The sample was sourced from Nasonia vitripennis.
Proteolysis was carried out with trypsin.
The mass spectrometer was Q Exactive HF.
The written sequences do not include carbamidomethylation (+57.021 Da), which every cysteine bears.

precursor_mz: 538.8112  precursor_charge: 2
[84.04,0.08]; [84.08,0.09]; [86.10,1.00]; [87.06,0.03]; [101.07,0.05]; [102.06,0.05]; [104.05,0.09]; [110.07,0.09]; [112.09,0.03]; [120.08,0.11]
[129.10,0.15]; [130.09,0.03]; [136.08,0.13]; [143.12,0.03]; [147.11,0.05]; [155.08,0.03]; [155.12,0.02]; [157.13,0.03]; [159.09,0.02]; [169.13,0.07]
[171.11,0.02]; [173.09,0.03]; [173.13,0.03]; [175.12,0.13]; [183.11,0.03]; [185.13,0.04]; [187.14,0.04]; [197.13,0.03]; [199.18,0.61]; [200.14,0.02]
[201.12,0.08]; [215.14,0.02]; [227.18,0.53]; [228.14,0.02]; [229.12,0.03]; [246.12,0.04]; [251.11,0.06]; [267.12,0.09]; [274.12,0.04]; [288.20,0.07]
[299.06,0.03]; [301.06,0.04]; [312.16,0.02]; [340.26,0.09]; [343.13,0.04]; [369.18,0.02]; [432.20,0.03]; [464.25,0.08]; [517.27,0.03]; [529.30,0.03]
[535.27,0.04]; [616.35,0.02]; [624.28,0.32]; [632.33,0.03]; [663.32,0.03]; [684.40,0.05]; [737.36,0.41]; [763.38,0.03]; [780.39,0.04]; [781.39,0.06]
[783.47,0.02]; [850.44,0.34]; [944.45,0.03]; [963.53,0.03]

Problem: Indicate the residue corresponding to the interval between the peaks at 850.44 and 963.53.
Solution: Spacing 113.09 -> leucine or isoleucine (L/I), residue mass 113.08.

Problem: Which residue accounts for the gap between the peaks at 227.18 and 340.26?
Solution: Here the gap is 113.08, a match for leucine or isoleucine (L/I) with its residue mass of 113.08.

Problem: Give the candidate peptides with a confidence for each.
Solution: LLILCTTSR
Estimated probability: 99%

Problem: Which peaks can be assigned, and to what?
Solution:
86.10,immonium L/I
199.18,a(2)
227.18,b(2)
737.36,y(6)
850.44,y(7)
624.28,y(5)
175.12,y(1)
340.26,b(3)
464.25,y(4)
274.12,LC internal
963.53,y(8)
112.09,immonium R-NH3
369.18,y(6)++

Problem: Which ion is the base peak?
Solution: At m/z 86.10 the ion is immonium L/I, which denotes the immonium ion of leucine or isoleucine.

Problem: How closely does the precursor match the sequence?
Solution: Computed m/z 538.8103, giving +1.7 ppm error.